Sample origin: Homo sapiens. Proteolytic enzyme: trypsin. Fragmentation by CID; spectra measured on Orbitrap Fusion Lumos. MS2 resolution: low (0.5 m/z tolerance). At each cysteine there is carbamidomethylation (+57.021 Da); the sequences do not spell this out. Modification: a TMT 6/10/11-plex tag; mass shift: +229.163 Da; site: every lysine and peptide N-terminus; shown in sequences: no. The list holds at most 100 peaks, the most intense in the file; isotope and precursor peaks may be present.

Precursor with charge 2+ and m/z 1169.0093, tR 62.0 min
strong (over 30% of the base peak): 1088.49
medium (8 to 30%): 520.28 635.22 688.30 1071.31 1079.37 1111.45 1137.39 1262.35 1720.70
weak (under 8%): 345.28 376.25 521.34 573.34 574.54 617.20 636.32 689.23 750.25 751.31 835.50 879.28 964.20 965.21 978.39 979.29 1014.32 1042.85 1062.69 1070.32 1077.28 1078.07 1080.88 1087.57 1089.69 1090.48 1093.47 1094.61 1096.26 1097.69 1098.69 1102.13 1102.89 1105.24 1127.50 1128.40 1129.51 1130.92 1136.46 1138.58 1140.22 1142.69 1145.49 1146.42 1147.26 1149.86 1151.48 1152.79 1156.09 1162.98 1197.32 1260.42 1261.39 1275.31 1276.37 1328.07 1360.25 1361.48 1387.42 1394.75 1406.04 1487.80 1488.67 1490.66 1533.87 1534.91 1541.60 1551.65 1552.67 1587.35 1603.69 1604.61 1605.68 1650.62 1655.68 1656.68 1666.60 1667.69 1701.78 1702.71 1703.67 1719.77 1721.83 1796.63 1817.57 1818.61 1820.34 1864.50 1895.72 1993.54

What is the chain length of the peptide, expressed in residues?
The peptide is 16 residues long.

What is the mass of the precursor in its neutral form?
The value is 2336.004 Da, the product of (m/z − 1.00728) and 2.

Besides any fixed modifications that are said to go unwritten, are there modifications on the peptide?
Yes, it is modified: oxidation on M5 and phosphorylation on S8.

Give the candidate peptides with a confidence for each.
DVEDM[+15.9949]ELS[+79.9663]DVEDDGSK
ID confidence: near certain

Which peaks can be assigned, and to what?
520.28 y3+, 521.34 y3+ isotope, 573.34 b3+, 574.54 b3+ isotope, 635.22 y4+, 636.32 y4+ isotope, 688.30 b4+, 689.23 b4+ isotope, 750.25 y5+, 751.31 y5+ isotope, 879.28 y6+, 964.20 b6+, 978.39 y7+, 1093.47 y8+, 1094.61 y8+ isotope, 1146.42 b8-H3PO4+, 1261.39 b9-H3PO4+, 1551.65 y12-H3PO4+, 1604.61 b12-H3PO4+, 1666.60 y13-H3PO4+, 1702.71 b12+, 1719.77 b13-H3PO4+, 1817.57 b13+

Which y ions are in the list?
y3, y4, y5, y6, y7 and y8.

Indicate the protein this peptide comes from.
Regulation of nuclear pre-mRNA domain-containing protein 2 (RPRD2, Q5VT52), residues 367 to 382.

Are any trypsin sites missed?
Count: 0.